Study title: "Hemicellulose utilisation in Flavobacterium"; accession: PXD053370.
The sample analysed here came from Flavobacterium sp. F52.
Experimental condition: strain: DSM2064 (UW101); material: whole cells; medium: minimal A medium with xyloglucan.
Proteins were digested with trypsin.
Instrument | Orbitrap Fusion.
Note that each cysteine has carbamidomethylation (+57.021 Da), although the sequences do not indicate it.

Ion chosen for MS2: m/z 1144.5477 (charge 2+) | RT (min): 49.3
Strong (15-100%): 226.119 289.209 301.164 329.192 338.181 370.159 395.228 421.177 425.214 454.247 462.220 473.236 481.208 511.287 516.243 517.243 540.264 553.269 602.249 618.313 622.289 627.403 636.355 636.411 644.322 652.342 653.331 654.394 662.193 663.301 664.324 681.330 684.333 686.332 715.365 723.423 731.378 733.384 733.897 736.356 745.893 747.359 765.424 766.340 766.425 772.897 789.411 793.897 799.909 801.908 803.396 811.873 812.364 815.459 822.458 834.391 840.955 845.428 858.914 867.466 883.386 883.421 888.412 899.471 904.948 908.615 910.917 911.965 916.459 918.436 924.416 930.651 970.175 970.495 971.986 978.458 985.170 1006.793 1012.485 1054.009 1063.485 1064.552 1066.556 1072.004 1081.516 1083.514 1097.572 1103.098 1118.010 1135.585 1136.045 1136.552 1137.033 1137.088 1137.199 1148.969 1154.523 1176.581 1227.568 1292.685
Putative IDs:
* AFDFSLMANGVAGNQIVQSYR, 90%
Elemental formula: C101H154N28O31S | Theoretical neutral mass: 2287.1056 Da | Precursor mass error: -10.8 ppm | Explained intensity: 25% | Cleavages seen: 10 of 20 | Precursor neutral mass: 2287.081 Da
What each peak is: 338.181 is y2, 425.214 is y3, 553.269 is y4, 652.342 is y5, 765.424 is y6, 1064.552 is y9, 1135.585 is y10, 481.208 is b4, 681.330 is b6, 812.364 is b7, 653.331 is a6, 1136.045 is p-NH3^2+, 766.425 is y6 isotope